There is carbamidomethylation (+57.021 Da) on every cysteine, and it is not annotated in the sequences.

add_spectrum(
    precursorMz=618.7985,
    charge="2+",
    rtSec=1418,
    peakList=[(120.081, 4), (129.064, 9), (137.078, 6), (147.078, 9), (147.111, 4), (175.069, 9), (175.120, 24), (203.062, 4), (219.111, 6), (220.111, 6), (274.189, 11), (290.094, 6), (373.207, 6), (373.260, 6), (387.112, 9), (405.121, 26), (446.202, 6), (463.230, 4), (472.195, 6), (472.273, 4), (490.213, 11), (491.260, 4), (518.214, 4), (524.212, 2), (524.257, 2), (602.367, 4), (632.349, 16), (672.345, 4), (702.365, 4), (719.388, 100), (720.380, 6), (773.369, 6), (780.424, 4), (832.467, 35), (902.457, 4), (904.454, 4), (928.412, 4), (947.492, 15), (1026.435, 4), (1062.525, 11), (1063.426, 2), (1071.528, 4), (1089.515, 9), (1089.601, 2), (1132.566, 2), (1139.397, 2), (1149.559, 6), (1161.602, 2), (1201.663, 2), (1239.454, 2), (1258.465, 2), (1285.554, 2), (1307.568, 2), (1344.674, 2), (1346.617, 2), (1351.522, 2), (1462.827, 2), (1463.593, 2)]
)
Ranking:
1. SSDDISCVVVR - firm
PTMs: only the fixed ones
Chemical formula: C49H85N15O20S
Theoretical neutral mass: 1235.5816 Da
Precursor mass error: +0.7 ppm
Matched intensity: 65%
From protein: protein-serine/threonine phosphatase (LOC101497012, A0A1S2YU99)
Residues: 271-281
Taxon: Cicer arietinum
Residues the ladder does not order: C7-V8
Explained peaks:
175.120  y1
274.189  y2
373.260  y3
632.349  y5
719.388  y6
832.467  y7
947.492  y8
1062.525  y9
1149.559  y10
175.069  b2
290.094  b3
405.121  b4
518.214  b5
702.365  y6-NH3
387.112  b4-H2O
147.078  a2
490.213  a5

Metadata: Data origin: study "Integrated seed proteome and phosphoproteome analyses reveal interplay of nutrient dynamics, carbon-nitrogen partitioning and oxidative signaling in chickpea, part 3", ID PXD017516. Derived from Cicer arietinum. Enzymatic digestion was performed using trypsin. Instrument of acquisition: TripleTOF 6600.